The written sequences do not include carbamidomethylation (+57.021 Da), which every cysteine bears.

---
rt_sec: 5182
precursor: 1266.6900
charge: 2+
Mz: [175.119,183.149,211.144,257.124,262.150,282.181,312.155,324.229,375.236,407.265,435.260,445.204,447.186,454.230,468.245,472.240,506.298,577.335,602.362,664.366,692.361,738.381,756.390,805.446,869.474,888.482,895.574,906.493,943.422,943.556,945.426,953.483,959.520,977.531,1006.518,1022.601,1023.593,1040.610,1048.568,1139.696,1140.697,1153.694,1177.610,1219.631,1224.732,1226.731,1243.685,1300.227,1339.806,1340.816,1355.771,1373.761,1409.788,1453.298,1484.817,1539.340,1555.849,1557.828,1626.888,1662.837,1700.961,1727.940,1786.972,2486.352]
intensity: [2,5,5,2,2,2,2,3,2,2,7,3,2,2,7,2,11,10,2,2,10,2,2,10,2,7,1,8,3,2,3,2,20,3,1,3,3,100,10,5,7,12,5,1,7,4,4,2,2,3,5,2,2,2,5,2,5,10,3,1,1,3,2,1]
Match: [Gln->pyro-Glu]-QLPIAADLTAAEMALPPGTTLVLSR (prob. 0.99)
Modifications: cyclisation to pyroglutamate on the N-terminus | Formula: C113H190N28O35S | Precursor error: -0.6 ppm | Backbone bonds with an ion: 16 of 24 | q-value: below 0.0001 | Order not fixed by the main ion series: Q1-I4, P17-V22
Annotation: 175.12 [y1]; 262.15 [y2]; 375.24 [y3]; 943.56 [y9]; 1040.61 [y10]; 1153.69 [y11]; 1224.73 [y12]; 1355.77 [y13]; 1484.82 [y14]; 1555.85 [y15]; 1626.89 [y16]; 1727.94 [y17]; 435.26 [b4]; 506.30 [b5]; 577.34 [b6]; 692.36 [b7]; 805.45 [b8]; 906.49 [b9]; 977.53 [b10]; 1048.57 [b11]; 1177.61 [b12]; 1022.60 [y10-H2O]; 1023.59 [y10-NH3]; 888.48 [b9-H2O]; 959.52 [b10-H2O]; 407.27 [a4]; 664.37 [a7]; 183.15 [int LP-CO]; 211.14 [int LP]; 282.18 [int PIA]; 324.23 [int LPI]; 454.23 [int PPGTT]; 468.25 [int PIAAD]

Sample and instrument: The sample comes from Cupriavidus necator H16. Sample details: strain: H16 (DSM 428); genome: GCA_000009285.2; material: whole cells; setting: chemostat steady state; medium: minimal medium, ammonium limitation (fructose carbon source); dilution rate: 0.20 per hour. Enzymatic digestion was performed using trypsin. The mass spectrometer used was Q Exactive HF, with HCD as the fragmentation method.